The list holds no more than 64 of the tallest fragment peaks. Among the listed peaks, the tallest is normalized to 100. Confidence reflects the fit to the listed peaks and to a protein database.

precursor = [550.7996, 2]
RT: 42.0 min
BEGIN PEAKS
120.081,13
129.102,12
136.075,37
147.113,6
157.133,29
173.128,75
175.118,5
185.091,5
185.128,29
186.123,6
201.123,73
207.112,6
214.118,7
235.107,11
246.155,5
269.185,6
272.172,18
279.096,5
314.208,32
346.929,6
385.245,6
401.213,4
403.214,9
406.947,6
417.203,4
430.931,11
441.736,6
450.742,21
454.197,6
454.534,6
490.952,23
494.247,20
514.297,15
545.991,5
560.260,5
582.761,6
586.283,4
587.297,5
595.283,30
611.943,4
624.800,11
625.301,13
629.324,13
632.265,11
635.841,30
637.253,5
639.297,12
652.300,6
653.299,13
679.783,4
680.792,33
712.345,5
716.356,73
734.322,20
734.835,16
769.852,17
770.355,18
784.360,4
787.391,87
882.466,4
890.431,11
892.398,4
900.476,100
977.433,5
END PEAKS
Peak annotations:
157.133 → internal LA-28
173.128 → a2
175.118 → y1
185.128 → internal LA
201.123 → b2
272.172 → y2
314.208 → b3
385.245 → b4
401.213 → y3
441.736 → y8-18(2+)
450.742 → y8(2+)
514.297 → y4
587.297 → b6
629.324 → y5
716.356 → y6
787.391 → y7
882.466 → y8-18
900.476 → y8
Candidates, best first:
1. SILASDLEPR (99%)
PTMs: none
Calculated monoisotopic mass: 1099.5873 Da
Cleavages seen: 8 of 9
Species: Homo sapiens
Order not shown by the fragments: S1-I2

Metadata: The biological source of the sample is Homo sapiens. Fragmentation used: HCD.